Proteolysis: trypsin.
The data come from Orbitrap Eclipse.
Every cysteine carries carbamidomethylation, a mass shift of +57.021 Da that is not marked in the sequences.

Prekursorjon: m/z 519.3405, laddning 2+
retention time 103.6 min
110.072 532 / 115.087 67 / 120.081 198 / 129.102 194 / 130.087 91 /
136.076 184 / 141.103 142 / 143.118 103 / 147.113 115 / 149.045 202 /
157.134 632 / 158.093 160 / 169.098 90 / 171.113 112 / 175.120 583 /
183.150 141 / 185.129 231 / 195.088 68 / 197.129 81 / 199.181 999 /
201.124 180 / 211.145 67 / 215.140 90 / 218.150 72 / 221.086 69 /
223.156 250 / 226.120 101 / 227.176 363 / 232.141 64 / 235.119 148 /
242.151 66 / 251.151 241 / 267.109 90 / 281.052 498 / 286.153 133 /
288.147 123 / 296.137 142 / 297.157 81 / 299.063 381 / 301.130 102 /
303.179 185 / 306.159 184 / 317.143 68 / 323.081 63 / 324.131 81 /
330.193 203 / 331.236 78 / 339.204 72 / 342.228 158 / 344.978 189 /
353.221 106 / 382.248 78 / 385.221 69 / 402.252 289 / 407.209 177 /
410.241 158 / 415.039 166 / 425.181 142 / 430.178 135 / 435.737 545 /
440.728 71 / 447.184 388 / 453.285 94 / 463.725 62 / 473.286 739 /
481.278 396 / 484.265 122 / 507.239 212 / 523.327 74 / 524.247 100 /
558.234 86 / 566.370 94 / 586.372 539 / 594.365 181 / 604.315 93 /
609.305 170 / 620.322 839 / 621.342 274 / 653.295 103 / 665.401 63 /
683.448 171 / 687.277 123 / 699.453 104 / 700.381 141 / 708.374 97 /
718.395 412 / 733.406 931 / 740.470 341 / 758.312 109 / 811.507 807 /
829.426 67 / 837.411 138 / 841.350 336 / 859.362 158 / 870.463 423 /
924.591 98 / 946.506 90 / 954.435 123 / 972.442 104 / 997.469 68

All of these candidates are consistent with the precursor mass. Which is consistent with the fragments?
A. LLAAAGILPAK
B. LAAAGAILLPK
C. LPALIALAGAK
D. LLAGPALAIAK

Choice D (LLAGPALAIAK). b and y ions matched: 6 for A, 3 for B, 4 for C and 10 for D.

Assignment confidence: secure
Labelled peaks: y1-H2O 129.102; y1-NH3 130.087; y1 147.113; a2 199.181; y2-NH3 201.124; y2 218.150; b2 227.176; y3 331.236; y7²⁺ 342.228; b6 523.327; y7 683.448; y8 740.470; y9 811.507; y10 924.591
Probable co-eluting peptide: YHEQEATIIAVAGR [z=3] - y1 175.120; y2 232.141; b2 301.130; y3 303.179; y5 473.286; b4 558.234; y6 586.372; b5 687.277; y7 699.453; b6 758.312; b7 859.362; b8 972.442